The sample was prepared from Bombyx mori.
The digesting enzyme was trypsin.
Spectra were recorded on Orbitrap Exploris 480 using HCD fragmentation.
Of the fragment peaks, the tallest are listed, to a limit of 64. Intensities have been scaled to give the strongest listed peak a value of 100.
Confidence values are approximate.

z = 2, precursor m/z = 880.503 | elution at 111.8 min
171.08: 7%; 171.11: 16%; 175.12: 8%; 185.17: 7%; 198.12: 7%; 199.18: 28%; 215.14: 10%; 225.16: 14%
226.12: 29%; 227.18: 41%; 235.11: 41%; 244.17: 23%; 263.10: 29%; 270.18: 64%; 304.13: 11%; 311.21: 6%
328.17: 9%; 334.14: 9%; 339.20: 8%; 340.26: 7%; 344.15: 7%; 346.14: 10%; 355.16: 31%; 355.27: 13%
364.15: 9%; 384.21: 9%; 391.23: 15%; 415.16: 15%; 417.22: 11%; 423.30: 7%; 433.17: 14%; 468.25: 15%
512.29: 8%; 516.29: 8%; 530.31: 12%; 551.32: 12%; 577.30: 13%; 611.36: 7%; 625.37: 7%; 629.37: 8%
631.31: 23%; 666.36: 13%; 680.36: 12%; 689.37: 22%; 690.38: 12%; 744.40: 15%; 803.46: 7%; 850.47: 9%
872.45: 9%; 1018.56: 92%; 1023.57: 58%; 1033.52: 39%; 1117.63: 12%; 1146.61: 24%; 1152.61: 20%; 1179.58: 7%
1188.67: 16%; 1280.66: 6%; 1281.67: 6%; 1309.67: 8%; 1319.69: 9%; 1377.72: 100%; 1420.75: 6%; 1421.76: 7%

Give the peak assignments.
551.32 [y4], 680.36 [y5], 850.47 [y7], 1018.56 [y9], 1117.63 [y10], 1188.67 [y11], 1420.75 [y13], 227.18 [b2], 340.26 [b3], 423.30 [b4-H2O], 625.37 [b6-H2O], 199.18 [a2], 226.12 [internal-PAG], 304.13 [internal-TMA], 339.20 [internal-AVPA], 417.22 [internal-LTMA], 468.25 [internal-PAGIE], 631.31 [internal-PAGIEY], 1421.76 [y13 isotope]

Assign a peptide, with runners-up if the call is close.
LLLTMAVPAGIEYIQK (confident)

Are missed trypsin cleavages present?
Missed cleavages: none.